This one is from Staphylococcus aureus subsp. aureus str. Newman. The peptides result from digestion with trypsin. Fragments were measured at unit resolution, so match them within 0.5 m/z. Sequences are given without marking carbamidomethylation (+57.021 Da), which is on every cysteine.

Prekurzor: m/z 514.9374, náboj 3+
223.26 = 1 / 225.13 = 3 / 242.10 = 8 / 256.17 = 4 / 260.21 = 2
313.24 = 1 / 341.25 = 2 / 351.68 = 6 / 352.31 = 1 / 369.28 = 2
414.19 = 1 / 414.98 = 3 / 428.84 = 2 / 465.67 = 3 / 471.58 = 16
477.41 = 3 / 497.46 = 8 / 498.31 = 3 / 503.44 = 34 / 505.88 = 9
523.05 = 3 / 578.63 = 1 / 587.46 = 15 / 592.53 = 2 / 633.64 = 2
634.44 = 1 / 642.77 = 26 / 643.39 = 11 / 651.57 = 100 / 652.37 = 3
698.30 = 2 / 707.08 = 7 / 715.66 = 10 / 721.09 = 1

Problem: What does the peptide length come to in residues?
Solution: It has 12 residues.

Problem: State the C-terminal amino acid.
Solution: It is arginine (R).

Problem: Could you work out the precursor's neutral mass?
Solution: First m/z − 1.00728, then × 3: 1541.790 Da.

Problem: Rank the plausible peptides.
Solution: LQQELNDKENRR
Probability: 0.99

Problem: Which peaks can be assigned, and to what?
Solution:
  351.68 y(5)²⁺
  523.05 y(8)²⁺
  587.46 y(9)²⁺
  651.57 y(10)²⁺
  715.66 y(11)²⁺
  242.10 b(2)
  225.13 b(2)-NH3
  471.58 y(11)-H2O³⁺ or y(11)-NH3³⁺
  642.77 y(10)-NH3²⁺ or y(10)-H2O²⁺

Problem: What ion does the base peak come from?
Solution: The peak at m/z 651.57 belongs to y(10)²⁺, i.e. the last 10 residues (QELNDKENRR), charge 2+.